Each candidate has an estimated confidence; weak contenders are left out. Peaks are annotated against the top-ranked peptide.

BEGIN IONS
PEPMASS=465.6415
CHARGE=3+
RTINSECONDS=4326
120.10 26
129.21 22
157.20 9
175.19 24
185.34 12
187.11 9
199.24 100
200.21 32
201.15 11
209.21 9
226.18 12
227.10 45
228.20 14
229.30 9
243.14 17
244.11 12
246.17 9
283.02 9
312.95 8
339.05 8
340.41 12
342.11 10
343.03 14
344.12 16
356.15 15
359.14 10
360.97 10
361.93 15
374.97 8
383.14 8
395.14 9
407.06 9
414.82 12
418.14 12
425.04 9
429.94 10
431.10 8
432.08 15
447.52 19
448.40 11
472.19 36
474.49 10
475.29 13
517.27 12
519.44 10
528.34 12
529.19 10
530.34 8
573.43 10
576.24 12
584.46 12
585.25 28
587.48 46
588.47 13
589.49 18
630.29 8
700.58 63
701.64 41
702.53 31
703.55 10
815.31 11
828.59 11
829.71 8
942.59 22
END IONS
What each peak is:
175.19: y1
246.17: y2
359.14: y3
587.48: y5
700.58: y6
828.59: y7
414.82: y7(2+)
942.59: y8
528.34: y9(2+)
585.25: y10(2+)
227.10: b2
340.41: b3
157.20: y1-H2O
209.21: b2-H2O
199.24: a2
472.19: y4 or y8(2+)
588.47: y5+i
Best match: ILILNKIDLIAR (0.99)
Theoretical neutral mass: 1393.9021 Da
Precursor mass error: +0.4 ppm
Explained intensity: 43%
Bond coverage: 9 of 11
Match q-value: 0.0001
Source protein: GTPase Era (era, A0A1P8QUH7)
Residues: 145-156
Species: Methylorubrum extorquens
Residues whose order the peaks leave open: D8-L9

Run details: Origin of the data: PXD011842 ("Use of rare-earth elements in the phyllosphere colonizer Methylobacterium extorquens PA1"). Sample organism: Methylorubrum extorquens PA1. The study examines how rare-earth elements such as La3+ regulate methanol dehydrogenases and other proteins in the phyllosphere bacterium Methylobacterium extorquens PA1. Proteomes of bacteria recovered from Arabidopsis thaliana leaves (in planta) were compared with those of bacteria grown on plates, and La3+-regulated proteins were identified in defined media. Sample details: strain: PA1; material: bacterial cells. Digestion protease: trypsin. Spectra were recorded on Orbitrap Fusion using HCD fragmentation. MS2 resolution: low (0.5 m/z tolerance).